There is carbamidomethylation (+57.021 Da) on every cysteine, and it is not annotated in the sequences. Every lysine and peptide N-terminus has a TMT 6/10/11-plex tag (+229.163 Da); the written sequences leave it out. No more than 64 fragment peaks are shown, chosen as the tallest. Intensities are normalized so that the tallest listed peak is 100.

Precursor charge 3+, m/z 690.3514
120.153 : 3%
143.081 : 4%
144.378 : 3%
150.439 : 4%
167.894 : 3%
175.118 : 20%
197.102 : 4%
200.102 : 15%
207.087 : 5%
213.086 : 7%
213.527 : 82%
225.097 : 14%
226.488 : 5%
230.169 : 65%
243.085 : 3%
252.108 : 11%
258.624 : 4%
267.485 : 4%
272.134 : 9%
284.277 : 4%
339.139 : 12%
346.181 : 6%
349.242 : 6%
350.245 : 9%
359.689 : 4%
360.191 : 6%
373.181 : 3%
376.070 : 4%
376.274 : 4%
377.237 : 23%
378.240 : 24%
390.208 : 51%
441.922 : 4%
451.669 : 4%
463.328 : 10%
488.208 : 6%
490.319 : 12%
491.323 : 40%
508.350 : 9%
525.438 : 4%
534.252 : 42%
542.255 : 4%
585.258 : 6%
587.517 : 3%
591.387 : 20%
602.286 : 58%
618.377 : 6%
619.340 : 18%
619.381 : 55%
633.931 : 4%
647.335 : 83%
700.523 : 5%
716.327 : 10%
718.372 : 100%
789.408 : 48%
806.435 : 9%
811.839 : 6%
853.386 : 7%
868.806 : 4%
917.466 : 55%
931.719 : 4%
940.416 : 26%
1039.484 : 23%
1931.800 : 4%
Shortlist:
  CSGIAAQIVSHNPDTNR (confidence 0.99)
Explained intensity: 63% | Bonds covered: 12 of 16 | Neutral mass: 2068.032 Da
Peak assignments:
| m/z | ion |
|---|---|
| 143.081 | internal-AA |
| 175.118 | y1 |
| 197.102 | internal-SH-CO |
| 200.102 | internal-AQ |
| 207.087 | internal-SH-H2O |
| 213.086 | internal-PD |
| 225.097 | internal-SH |
| 230.169 | intact tag |
| 252.108 | internal-HN |
| 272.134 | y2-NH3 |
| 339.139 | internal-SHN |
| 373.181 | y3-NH3 |
| 390.208 | y3 |
| 488.208 | y4-NH3 |
| 534.252 | b3 |
| 585.258 | y5-NH3 |
| 602.286 | y5 |
| 619.340 | a4 |
| 647.335 | b4 |
| 716.327 | y6 |
| 718.372 | b5 |
| 789.408 | b6 |
| 853.386 | y7 |
| 917.466 | b7 |
| 940.416 | y8 |
| 1039.484 | y9 |

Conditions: Enzymatic digestion was performed using trypsin. Instrument of acquisition: Q Exactive HF. The peak lists were processed by MaxQuant, which moves fragments of known charge to their 1+ m/z.